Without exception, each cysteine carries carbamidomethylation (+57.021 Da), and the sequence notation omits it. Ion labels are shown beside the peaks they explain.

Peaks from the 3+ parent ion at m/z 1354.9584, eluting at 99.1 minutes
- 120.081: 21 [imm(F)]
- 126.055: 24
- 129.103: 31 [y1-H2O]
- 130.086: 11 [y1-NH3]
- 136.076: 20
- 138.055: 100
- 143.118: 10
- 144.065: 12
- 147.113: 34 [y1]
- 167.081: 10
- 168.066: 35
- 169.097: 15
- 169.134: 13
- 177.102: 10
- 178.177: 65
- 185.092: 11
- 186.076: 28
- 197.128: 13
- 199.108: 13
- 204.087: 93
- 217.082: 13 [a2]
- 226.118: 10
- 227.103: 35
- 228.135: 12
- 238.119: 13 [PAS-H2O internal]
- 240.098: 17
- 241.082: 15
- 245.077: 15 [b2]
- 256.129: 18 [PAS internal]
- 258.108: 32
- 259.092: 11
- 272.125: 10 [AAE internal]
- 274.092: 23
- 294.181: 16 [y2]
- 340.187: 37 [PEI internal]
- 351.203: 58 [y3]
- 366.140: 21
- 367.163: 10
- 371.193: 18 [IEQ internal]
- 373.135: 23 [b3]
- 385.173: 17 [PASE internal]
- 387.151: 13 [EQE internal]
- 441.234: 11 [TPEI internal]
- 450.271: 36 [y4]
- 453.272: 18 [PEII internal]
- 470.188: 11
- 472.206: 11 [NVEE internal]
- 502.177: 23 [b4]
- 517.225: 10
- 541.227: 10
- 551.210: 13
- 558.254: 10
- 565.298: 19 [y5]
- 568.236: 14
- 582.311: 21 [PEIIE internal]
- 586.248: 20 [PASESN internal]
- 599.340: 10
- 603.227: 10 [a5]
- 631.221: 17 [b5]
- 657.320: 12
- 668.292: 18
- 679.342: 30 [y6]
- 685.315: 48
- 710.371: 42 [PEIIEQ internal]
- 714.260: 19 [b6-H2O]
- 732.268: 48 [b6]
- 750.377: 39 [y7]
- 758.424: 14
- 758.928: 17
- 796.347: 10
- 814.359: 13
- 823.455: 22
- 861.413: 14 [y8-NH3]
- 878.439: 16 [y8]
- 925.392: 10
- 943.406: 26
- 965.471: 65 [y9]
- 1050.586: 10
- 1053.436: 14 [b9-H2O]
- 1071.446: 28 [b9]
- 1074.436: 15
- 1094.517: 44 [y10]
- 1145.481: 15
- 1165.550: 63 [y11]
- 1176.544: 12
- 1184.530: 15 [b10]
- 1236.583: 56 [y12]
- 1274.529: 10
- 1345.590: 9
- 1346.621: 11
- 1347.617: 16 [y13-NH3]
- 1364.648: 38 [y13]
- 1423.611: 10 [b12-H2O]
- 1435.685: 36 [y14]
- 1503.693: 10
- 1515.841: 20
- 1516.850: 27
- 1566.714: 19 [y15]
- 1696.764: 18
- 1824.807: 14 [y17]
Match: DEQEETPEIIEQIPASESNVEEMAQAAESQANDVGFK [near certain, 99%]
Formula: C169H264N44O70S
Explained intensity: 52%
Bond coverage: 23 of 36
Source protein: A-kinase anchor protein 12 (Akap12, Q9WTQ5)
Species: Mus musculus
Order taken from the database: D1-E2, P7-I9, E11-V20

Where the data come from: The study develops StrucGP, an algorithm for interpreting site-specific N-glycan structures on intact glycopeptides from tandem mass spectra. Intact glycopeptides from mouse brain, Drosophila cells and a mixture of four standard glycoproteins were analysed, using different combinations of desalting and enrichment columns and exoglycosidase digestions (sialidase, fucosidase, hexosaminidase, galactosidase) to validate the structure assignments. Experimental condition: organism: Mus musculus; material: brain; treatment: hexosaminidase. Proteolysis was carried out with trypsin. MS/MS on Orbitrap Fusion Lumos, fragmentation by HCD.